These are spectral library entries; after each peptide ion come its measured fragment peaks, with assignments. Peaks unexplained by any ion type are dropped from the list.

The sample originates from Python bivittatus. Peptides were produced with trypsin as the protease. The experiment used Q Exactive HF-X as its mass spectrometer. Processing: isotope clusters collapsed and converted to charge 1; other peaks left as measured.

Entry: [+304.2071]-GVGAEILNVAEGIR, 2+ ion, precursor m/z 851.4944
175.119 88 y1
305.214 46 intact tag
345.224 101 y3
362.236 59 b1
433.308 25 a2
461.304 49 b2
718.405 72 b5
831.488 68 b6
871.498 28 y8
944.573 42 b7
984.584 45 y9
1058.614 28 b8
1113.623 23 y10
1184.659 22 y11
1241.682 80 y12
1340.751 28 y13
1701.978 999 precursor
Probability: 99%

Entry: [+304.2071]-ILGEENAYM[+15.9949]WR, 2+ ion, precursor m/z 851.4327
136.076 154 immonium Y
159.092 159 immonium W
175.119 384 y1
305.214 454 intact tag
344.173 348 y2-NH3
361.199 170 y2
390.304 504 a1
418.299 999 b1
531.383 373 b2
717.446 242 b4
792.379 289 y6-CH4SO
846.490 232 b5
921.422 260 y7-CH4SO
960.532 248 b6
1031.569 562 b7
1107.485 510 y9-CH4SO
1166.639 355 a8
1194.633 230 b8
1220.570 903 y10-CH4SO
1284.568 162 y10
1701.858 940 precursor
Probability: 99%

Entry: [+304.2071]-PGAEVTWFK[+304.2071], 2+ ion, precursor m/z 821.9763
120.081 57 immonium F
305.214 353 intact tag
451.320 478 y1
459.289 112 b2
502.331 77 a3
530.326 171 b3
598.389 315 y2
631.374 69 a4
659.369 466 b4
730.442 66 a5
758.437 342 b5
784.468 260 y3
841.469 109 b6-H2O
859.485 307 b6
885.516 299 y4
984.584 123 y5
1017.569 73 a7
1027.554 101 b7-H2O
1045.564 106 b7
1113.627 66 y6
1192.630 95 b8
1642.947 999 precursor
Probability: 99%